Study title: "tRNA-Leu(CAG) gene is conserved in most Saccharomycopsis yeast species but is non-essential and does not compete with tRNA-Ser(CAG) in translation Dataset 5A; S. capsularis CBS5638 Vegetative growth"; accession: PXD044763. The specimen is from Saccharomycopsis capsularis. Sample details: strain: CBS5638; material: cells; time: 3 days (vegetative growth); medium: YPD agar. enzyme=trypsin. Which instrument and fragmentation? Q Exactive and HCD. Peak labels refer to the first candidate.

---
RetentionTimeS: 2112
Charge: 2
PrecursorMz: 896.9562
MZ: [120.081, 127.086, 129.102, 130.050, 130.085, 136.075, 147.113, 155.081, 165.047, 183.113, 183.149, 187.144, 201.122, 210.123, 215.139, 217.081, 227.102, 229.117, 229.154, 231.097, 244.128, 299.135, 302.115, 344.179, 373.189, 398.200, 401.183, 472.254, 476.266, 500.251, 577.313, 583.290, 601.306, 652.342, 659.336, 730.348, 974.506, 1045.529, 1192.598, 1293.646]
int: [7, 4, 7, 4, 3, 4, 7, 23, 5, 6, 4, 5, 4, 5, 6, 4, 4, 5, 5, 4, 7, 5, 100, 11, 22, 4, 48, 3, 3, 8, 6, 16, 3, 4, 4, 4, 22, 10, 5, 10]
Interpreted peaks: y_1 = 147.11 | y_4 = 476.27 | y_5 = 577.31 | y_9 = 974.51 | y_10 = 1045.53 | y_11 = 1192.60 | y_12 = 1293.65 | b_2 = 155.08 | b_3 = 302.12 | b_4 = 401.18 | b_5 = 500.25 | b_6 = 601.31 | y_1-H2O = 129.10 | y_1-NH3 = 130.09 | y_2-NH3 = 229.15 | b_6-H2O = 583.29 | b_7-H2O = 730.35 | a_2 = 127.09 | a_4 = 373.19 | a_5 = 472.25 | int VT-H2O = 183.11 | int VT = 201.12 | int EV = 229.12 | int TE = 231.10 | int PSN = 299.14 | int PSNV = 398.20 | F immonium = 120.08
Best match: [Delta:H(2)C(2)]-AGM[Oxidation]VVTFAPSNVTTEVK (prob. 90%)
Mods: an acetaldehyde adduct on the N-terminus and oxidation on M3 | Calculated monoisotopic mass: 1791.9077 Da | Mass error: -5.5 ppm | Explained intensity: 84% | Backbone bonds with an ion: 10 of 16 | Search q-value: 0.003 | Order not fixed by the main ion series: A1-G2, P9-V12, T14-V16